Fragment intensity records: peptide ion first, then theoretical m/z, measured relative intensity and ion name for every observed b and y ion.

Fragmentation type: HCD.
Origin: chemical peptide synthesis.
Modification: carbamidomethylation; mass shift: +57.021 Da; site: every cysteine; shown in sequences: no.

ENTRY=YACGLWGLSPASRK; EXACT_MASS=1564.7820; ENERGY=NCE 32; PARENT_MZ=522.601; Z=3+
|M/Z|rel_int|assignment|
|---|---|---|
|558.336|999|y5|
|645.368|609|y6|
|279.672|440|y5²⁺|
|815.473|440|y8|
|666.348|370|y12²⁺|
|1001.553|250|y9|
|808.345|240|b7|
|701.867|210|y13²⁺|
|323.188|200|y6²⁺|
|235.108|170|b2|
|461.283|150|y4|
|501.280|140|y9²⁺|
|586.333|130|y11²⁺|
|758.452|120|y7|
|565.244|70|b5|
|390.246|60|y3|
|395.138|60|b3|
|408.240|50|y8²⁺|
|557.822|40|y10²⁺|
|452.160|30|b4|
|751.323|30|b6|
|921.429|30|b8|
|1171.658|20|y11|
|147.113|10|y1|
|1114.637|10|y10|

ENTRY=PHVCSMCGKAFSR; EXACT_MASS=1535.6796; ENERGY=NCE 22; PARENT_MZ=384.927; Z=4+
|M/Z|rel_int|assignment|
|---|---|---|
|413.205|999|y7²⁺|
|522.242|380|y9²⁺|
|478.726|290|y8²⁺|
|235.119|250|b2|
|581.250|200|b5|
|480.257|160|y4|
|333.190|120|y6²⁺|
|334.187|80|b3|
|409.219|70|y3|
|665.373|70|y6|
|494.218|60|b4|
|602.257|60|y10²⁺|
|247.613|50|b4²⁺|
|262.151|40|y2|
|275.806|40|y7³⁺|
|291.129|30|b5²⁺|
|401.840|30|y10³⁺|
|608.352|30|y5|
|825.404|30|y7|
|175.119|20|y1|
|304.679|20|y5²⁺|
|319.486|20|y8³⁺|
|434.863|20|y11³⁺|
|480.550|20|y12³⁺|
|712.291|20|b6|

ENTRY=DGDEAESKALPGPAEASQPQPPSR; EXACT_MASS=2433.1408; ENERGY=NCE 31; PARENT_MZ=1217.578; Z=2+
|M/Z|rel_int|assignment|
|---|---|---|
|1418.702|999|y14|
|1016.453|360|b10|
|903.369|340|b9|
|456.257|180|y4|
|681.368|150|y6|
|1531.786|110|y15|
|1602.823|100|y16|
|617.205|80|b6|
|1321.650|80|y13|
|704.237|70|b7|
|488.162|60|b5|
|832.332|60|b8|
|967.496|60|y9|
|1264.628|60|y12|
|909.479|50|y18²⁺|
|417.125|40|b4|
|709.855|40|y14²⁺|
|1160.064|40|y23²⁺|
|288.083|30|b3|
|865.963|30|y17²⁺|
|896.458|30|y8|
|1074.040|30|y21²⁺|
|359.204|20|y3|
|809.426|20|y7|
|1096.538|20|y10|
|1113.506|20|b11|
|175.119|10|y1|
|766.397|10|y15²⁺|
|974.000|10|y19²⁺|
|1009.519|10|y20²⁺|
|1170.527|10|b12|
|1753.787|10|b18|

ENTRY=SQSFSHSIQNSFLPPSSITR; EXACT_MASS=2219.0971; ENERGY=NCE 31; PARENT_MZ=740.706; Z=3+
|M/Z|rel_int|assignment|
|---|---|---|
|757.420|999|y7|
|379.214|410|y7²⁺|
|660.367|200|y6|
|870.504|150|y8|
|216.098|80|b2|
|602.273|80|b11²⁺|
|330.687|70|y6²⁺|
|1002.464|70|b9|
|175.119|50|y1|
|874.405|50|b8|
|563.315|40|y5|
|1017.573|40|y9|
|1203.539|40|b11|
|1350.607|40|b12|
|558.757|30|b10²⁺|
|674.289|30|b6|
|761.321|30|b7|
|1463.691|30|b13|
|501.736|20|b9²⁺|
|1116.507|20|b10|
|1218.648|20|y11|
|303.130|10|b3|
|476.283|10|y4|
|537.230|10|b5|
|1104.605|10|y10|

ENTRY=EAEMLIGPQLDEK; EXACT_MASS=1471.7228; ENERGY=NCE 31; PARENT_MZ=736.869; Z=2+
|M/Z|rel_int|assignment|
|---|---|---|
|786.399|999|y7|
|899.483|639|y8|
|729.378|300|y6|
|330.130|270|b3|
|1012.567|230|y9|
|574.254|150|b5|
|201.087|140|b2|
|461.170|110|b4|
|1143.608|100|y10|
|391.182|80|y3|
|504.266|80|y4|
|276.155|60|y2|
|147.113|30|y1|
|1272.650|10|y11|

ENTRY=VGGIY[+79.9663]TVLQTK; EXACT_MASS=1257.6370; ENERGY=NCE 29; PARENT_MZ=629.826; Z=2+
|M/Z|rel_int|assignment|
|---|---|---|
|932.449|999|y7|
|551.781|450|y9²⁺|
|580.292|380|y10²⁺|
|523.270|370|y8²⁺|
|689.419|300|y6|
|1159.576|280|y10|
|489.303|220|y4|
|376.219|190|y3|
|248.160|180|y2|
|214.119|150|b3|
|588.372|110|y5|
|1102.554|110|y9|
|157.097|80|b2|
|147.113|70|y1|
|327.203|70|b4|
|1045.533|60|y8|
|570.232|50|b5|
|671.280|50|b6|
|770.348|40|b7|
|883.432|30|b8|
|1011.491|20|b9|

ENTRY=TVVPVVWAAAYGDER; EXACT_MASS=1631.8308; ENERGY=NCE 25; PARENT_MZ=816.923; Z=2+
|M/Z|rel_int|assignment|
|---|---|---|
|667.330|999|y12²⁺|
|1333.654|509|y12|
|201.123|370|b2|
|1038.464|370|y9|
|716.865|280|y13²⁺|
|852.385|180|y8|
|300.192|170|b3|
|1137.532|160|y10|
|781.348|150|y7|
|710.310|100|y6|
|639.273|90|y5|
|595.381|80|b6|
|476.210|60|y4|
|496.313|60|b5|
|304.162|50|y2|
|397.245|30|b4|
|1236.601|30|y11|
|1432.722|30|y13|
|419.188|20|y3|
|923.535|20|b9|
|994.572|20|b10|

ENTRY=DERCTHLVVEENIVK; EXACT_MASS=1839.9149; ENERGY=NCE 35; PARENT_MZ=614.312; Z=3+
|M/Z|rel_int|assignment|
|---|---|---|
|400.161|999|b6²⁺|
|456.703|819|b7²⁺|
|506.237|609|b8²⁺|
|741.836|480|b12²⁺|
|684.814|460|b11²⁺|
|799.315|430|b6|
|147.113|390|y1|
|620.293|340|b10²⁺|
|555.772|310|b9²⁺|
|830.462|310|y7|
|246.181|250|y2|
|929.530|220|y8|
|662.256|200|b5|
|731.393|150|y6|
|1011.468|120|b8|
|912.399|110|b7|
|473.308|80|y4|
|602.351|80|y5|
|798.378|60|b13²⁺|
|1042.614|60|y9|
|359.265|50|y3|
|1110.536|50|b9|
|245.077|30|b2|
|561.209|20|b4|

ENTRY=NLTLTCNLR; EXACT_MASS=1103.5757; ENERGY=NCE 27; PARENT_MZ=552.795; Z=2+
|M/Z|rel_int|assignment|
|---|---|---|
|877.456|999|y7|
|776.408|460|y6|
|663.324|430|y5|
|228.134|350|b2|
|562.277|130|y4|
|329.182|100|b3|
|175.119|40|y1|
|439.232|40|y7²⁺|
|402.246|20|y3|
|288.203|10|y2|

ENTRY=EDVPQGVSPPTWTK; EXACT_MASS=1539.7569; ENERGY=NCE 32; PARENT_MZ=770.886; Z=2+
|M/Z|rel_int|assignment|
|---|---|---|
|729.393|999|y6|
|599.317|909|y11²⁺|
|816.425|829|y7|
|972.515|829|y9|
|245.077|460|b2|
|1197.626|410|y11|
|248.160|140|y2|
|632.340|120|y5|
|1100.573|120|y10|
|915.493|110|y8|
|434.240|80|y3|
|147.113|70|y1|
|626.278|60|b6|
|344.145|50|b3|
|648.851|50|y12²⁺|
|725.346|50|b7|
|550.790|40|y10²⁺|
|535.287|30|y4|

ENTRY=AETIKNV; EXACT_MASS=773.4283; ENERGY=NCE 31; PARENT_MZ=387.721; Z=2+
|M/Z|rel_int|assignment|
|---|---|---|
|360.224|999|y3|
|201.087|799|b2|
|574.356|291|y5|
|232.129|218|y2|
|473.308|164|y4|
|118.086|145|y1|
|302.135|127|b3|
|657.357|109|b6|
|703.398|36|y6|

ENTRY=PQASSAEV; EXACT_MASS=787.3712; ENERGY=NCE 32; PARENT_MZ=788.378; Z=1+
|M/Z|rel_int|assignment|
|---|---|---|
|226.119|999|b2|
|297.156|689|b3|
|384.188|280|b4|
|671.299|270|b7|
|542.257|150|b6|
|471.220|130|b5|